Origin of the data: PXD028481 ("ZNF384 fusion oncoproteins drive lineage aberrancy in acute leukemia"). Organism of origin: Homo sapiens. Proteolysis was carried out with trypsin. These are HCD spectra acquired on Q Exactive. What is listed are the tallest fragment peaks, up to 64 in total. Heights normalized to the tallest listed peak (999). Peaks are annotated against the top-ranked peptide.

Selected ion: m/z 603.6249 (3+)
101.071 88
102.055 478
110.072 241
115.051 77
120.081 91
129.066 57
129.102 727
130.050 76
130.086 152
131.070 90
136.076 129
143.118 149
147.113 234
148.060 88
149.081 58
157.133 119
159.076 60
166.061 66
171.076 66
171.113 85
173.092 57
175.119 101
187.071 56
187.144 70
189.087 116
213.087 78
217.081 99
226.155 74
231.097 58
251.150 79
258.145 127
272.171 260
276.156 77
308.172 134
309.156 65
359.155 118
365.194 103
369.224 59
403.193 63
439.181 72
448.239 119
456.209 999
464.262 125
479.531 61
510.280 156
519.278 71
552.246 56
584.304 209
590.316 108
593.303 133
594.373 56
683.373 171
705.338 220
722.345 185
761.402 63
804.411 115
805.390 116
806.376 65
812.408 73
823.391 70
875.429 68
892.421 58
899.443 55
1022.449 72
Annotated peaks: y(1) (148.06); y(3) (359.16); y(4) (456.21); y(5) (584.30); y(6) (683.37); y(7) (812.41); y(8) (899.44); b(2) (171.11); b(3) (308.17); b(4) (365.19); b(5) (464.26); b(6) (593.30); b(7) (722.35); b(8) (823.39); y(1)-H2O (130.05); y(4)-NH3 (439.18); b(8)-H2O (805.39); b(8)-H2O++ (403.19); b(9)-H2O (892.42); a(2) (143.12); internal PPN (309.16); immonium E (102.06); immonium H (110.07)
Rank 1: AVHGVEETSSEVKPPNE
Match confidence: confident, 99%
PTMs: none
Formula: C76H121N21O30
Calculated mass: 1807.8588 Da
Matched intensity: 46%
Source protein: UPF0461 protein C5orf24 (C5orf24, Q7Z6I8)
Protein positions: 172-188
Taxon: Homo sapiens
Residues the ladder does not order: A1-V2, P15-N16